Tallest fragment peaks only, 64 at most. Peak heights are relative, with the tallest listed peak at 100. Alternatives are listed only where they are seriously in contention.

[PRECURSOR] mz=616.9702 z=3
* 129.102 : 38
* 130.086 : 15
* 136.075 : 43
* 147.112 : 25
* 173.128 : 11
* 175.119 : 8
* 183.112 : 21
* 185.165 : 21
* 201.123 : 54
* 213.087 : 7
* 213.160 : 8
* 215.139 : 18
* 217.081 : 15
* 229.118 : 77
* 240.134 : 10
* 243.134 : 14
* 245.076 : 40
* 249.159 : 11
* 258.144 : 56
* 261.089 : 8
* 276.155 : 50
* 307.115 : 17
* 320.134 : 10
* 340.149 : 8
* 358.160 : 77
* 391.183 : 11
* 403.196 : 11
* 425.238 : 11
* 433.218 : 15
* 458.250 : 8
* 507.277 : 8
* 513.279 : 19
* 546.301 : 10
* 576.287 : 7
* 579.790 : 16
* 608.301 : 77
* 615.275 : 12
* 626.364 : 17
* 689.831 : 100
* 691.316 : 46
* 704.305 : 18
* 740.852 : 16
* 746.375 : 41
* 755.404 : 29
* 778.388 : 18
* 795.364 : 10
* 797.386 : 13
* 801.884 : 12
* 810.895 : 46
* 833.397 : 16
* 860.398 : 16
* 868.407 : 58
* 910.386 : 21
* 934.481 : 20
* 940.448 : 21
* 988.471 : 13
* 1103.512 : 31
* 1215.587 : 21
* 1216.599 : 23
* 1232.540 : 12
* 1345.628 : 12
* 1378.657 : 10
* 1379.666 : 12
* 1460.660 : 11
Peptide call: IDELYGGLQRPSEDEK
How sure: 0.99
Mods: none | Mass error: -0.7 ppm | Bond coverage: 11 of 15 | Source protein: CLK4-associating serine/arginine rich protein (CLASRP, Q8N2M8) | Species: Homo sapiens | Observed mass: 1847.889 Da | Order not fixed by the main ion series: G7-L8, Q9-R10, P11-E13
Assigned peaks: 129.102 y1-H2O, 130.086 y1-NH3, 136.075 Imm-Y, 147.112 y1, 201.123 a2, 215.139 int. EL-CO, 217.081 int. SE, 229.118 b2, 243.134 int. EL, 245.076 int. DE, 258.144 y2-H2O, 276.155 y2, 340.149 b3-H2O, 358.160 b3, 391.183 y3, 579.790 y10^2+, 608.301 y11^2+, 689.831 y12^2+, 704.305 y6, 746.375 y13^2+, 801.884 y14-H2O^2+, 810.895 y14^2+, 868.407 y15^2+, 988.471 y8, 1215.587 y11, 1216.599 y11 isotope, 1378.657 y12, 1379.666 y12 isotope

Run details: The biological material was derived from Homo sapiens. Conditions of this sample: strain: K562; treatment: none (nuclear proteome); extract: nuclear extract, FASP digest; method: label-free, SAX fractionation; fraction: SAX pH 3. The fragmentation method was HCD.